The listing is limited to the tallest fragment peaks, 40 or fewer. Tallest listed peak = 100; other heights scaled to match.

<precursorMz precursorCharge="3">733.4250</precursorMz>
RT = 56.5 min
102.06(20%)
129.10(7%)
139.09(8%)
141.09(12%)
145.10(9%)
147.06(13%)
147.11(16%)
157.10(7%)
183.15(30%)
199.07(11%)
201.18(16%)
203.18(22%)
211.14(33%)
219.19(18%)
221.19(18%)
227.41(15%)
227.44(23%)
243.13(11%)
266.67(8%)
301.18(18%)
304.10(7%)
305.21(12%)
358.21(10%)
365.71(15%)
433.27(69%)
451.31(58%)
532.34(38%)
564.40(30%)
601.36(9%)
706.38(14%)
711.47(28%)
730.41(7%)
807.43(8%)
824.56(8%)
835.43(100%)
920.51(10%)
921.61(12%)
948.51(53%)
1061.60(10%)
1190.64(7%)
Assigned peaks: y1 451.31, y2 564.40, y3 711.47, y4 824.56, y5 921.61, b1 433.27, b2 532.34, b3 706.38, b4 835.43, b5 948.51, b6 1061.60, b7 1190.64, a4 807.43, a5 920.51, int PL-28 183.15, int PL 211.14, int EI 243.13, int C(pam)E 304.10, int PLF 358.21, imm. E 102.06, intact tag 305.21
Proposed peptide: (itraq8)-QVC(pam)EIIESPLFLK(itraq8) 90%
Formula: C87[13C]14H168N22[15N]2O27S | Theoretical neutral mass: 2197.2642 Da | Error: -5.0 ppm | Bond coverage: 12 of 12 | Protein's organism: Capra hircus | Neutral mass: 2197.253 Da

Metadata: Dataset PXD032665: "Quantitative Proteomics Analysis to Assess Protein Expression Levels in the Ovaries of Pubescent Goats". Species of origin: Capra hircus. The sample: strain: Anhui white goat; material: ovary; itraq mix: prepubertal and pubertal ovaries. Digestion of the proteins employed trypsin. The peptides were measured on Q Exactive HF.